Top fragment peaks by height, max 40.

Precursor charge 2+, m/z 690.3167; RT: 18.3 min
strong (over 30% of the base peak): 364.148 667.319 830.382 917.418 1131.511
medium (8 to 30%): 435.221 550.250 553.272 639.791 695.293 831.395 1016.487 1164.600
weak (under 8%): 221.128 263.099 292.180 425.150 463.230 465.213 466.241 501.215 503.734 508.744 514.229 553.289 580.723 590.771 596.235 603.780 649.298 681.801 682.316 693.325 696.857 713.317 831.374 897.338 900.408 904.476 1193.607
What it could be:
1) TFDVSYNSSFGR (prob. 0.99)
Mods: none
Calculated monoisotopic mass: 1378.6153 Da
Precursor mass error: +2.5 ppm
Matched intensity: 75%
Stretches of unproven order: S9-R12
What each peak is: 221.128 a2 | 364.148 b3 | 466.241 y4 | 508.744 y9++ | 550.250 b5 | 553.272 y5 | 639.791 y11++ | 649.298 y6-H2O | 667.319 y6 | 681.801 prec-NH3++ | 695.293 b6-H2O | 713.317 b6 | 830.382 y7 | 917.418 y8 | 1016.487 y9 | 1131.511 y10

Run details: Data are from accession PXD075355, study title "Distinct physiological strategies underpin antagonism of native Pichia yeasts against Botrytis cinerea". The study's record names Pichia kudriavzevii and Pichia kluyveri. Sample conditions: material: cells from culture; treatment: mono-culture. Cleaved with trypsin. Spectrometer: timsTOF Pro.